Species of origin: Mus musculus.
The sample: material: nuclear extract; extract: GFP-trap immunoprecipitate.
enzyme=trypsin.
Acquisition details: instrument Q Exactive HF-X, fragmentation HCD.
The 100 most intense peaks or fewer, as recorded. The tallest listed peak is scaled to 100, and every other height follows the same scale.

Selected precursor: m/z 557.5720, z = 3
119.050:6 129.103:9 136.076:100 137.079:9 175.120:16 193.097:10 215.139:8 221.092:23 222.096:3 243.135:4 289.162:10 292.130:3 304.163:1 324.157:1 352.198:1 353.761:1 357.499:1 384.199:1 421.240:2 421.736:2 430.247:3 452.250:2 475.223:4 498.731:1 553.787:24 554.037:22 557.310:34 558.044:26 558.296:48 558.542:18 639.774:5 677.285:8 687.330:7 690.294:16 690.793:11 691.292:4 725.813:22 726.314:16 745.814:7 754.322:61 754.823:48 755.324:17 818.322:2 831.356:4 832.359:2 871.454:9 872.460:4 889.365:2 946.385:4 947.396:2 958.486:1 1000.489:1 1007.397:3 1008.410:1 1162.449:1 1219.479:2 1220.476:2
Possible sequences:
* YGATDRSQDDSGENR 0.99
Molecular formula: C64H99N23O30 | Calculated monoisotopic mass: 1669.6928 Da | Mass error: +0.8 ppm | Intensity explained: 60% | Bonds covered: 9 of 14 | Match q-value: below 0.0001 | Protein's organism: Mus musculus | Observed mass: 1669.694 Da
Peak labels: y1+ 175.120 | y2+ 289.162 | y4+ 475.223 | y6+ 677.285 | y9+ 1007.397 | y11++ 639.774 | y12++ 690.294 | y13++ 725.813 | y14++ 754.322 | b2+ 221.092 | b3+ 292.130 | y14-NH3++ 745.814 | a2+ 193.097 | immonium Y 136.076 | immonium Y isotope 137.079 | b2+ isotope 222.096 | y12++ isotope 690.793 | y12++ 2nd isotope 691.292 | y13++ isotope 726.314 | y14++ isotope 754.823 | y14++ 2nd isotope 755.324